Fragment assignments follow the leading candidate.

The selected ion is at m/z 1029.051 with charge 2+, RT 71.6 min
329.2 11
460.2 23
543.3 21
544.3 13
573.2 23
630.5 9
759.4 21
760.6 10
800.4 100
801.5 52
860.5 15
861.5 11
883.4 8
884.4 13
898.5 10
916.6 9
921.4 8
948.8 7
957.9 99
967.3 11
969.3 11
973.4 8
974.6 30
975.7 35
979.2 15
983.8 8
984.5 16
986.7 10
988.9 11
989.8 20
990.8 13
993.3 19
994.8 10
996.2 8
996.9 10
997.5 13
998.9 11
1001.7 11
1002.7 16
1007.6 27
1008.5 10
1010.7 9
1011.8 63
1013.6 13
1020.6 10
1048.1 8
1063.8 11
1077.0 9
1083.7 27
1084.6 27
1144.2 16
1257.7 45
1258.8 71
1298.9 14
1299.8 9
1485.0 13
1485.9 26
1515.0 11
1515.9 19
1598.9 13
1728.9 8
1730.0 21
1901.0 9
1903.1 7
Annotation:
543.3 y5
800.4 y7
1083.7 y10
1728.9 y16
329.2 b1
460.2 b2
573.2 b3
759.4 b5
860.5 b6
974.6 b7
1257.7 b10
898.5 y8-NH3
801.5 y7 isotope
Interpretation: [TMT6plex]-VMLGETNPADSK[Acetyl]PGTIR (high, 99%)
Modified residues: a TMT 6/10/11-plex tag on the N-terminus and acetylation on K12 | Neutral mass: 2056.087 Da | Stretches of unproven order: G4-E5, P8-D10, S11-K12, P13-R17

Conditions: The biological source of the sample is Homo sapiens. Cell lysates digested, acetyl-lysine peptides enriched with an antibody, TMT-10plex labelled with a pooled bridge channel, analysed by LC-MS/MS on an Orbitrap Fusion. Experimental condition: material: cells; health: high grade serous ovarian cancer; extract: acetyl-lysine peptide enrichment (acetylome); multiplexed conditions: cell line pairs (platinum-sensitive and resistant), carboplatin 8 h, 24 h or vehicle, plus bridge channel. Protease used: trypsin. Mass spectrometer: Orbitrap Fusion. Fragmentation method: CID. Fragment m/z values are accurate only to about 0.5.